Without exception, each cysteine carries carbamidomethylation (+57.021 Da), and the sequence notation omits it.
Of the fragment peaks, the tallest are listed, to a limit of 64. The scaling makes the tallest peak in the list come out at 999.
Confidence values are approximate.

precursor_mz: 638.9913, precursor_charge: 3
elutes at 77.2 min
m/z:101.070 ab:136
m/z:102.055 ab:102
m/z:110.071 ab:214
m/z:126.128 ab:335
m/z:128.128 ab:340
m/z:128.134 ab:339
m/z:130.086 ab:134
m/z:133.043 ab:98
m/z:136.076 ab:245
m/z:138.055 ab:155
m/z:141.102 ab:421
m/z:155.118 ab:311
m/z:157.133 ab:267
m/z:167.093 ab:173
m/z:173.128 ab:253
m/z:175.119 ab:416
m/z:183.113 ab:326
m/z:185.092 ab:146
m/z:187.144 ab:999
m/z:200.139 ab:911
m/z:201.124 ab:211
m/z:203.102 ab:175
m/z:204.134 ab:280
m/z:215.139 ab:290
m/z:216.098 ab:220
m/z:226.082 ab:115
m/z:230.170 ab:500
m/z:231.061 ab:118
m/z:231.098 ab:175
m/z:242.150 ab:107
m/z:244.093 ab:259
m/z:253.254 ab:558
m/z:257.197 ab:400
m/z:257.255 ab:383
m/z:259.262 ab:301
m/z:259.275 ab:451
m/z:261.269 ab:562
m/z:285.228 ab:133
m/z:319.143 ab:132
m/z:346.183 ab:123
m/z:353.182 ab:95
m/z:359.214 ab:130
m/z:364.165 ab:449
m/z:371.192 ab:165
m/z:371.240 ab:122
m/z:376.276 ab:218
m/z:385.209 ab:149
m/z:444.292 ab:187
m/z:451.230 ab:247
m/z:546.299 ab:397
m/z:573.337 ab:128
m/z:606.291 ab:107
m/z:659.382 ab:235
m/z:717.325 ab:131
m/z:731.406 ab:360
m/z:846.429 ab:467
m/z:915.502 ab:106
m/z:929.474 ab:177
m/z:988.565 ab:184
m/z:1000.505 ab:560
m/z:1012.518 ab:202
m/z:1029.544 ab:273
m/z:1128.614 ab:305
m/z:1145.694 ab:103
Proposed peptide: NIDDSNKVNQQLSLGNR (prob. 90%)
Modified residues: none | Elemental formula: C77H131N27O30 | Calculated mass: 1913.9555 Da | Bonds covered: 7 of 16 | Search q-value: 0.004 | Observed mass: 1913.952 Da
Interpreted peaks:
| m/z | ion |
|---|---|
| 101.070 | immonium Q |
| 175.119 | y1 |
| 200.139 | a2 |
| 346.183 | y3 |
| 546.299 | y5 |
| 659.382 | y6 |
| 915.502 | y8 |
| 1012.518 | y9-NH3 |
| 1029.544 | y9 |
| 1128.614 | y10 |

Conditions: Origin (species): Mytilus galloprovincialis. For digestion, trypsin was used. The instrument was LTQ Orbitrap Elite.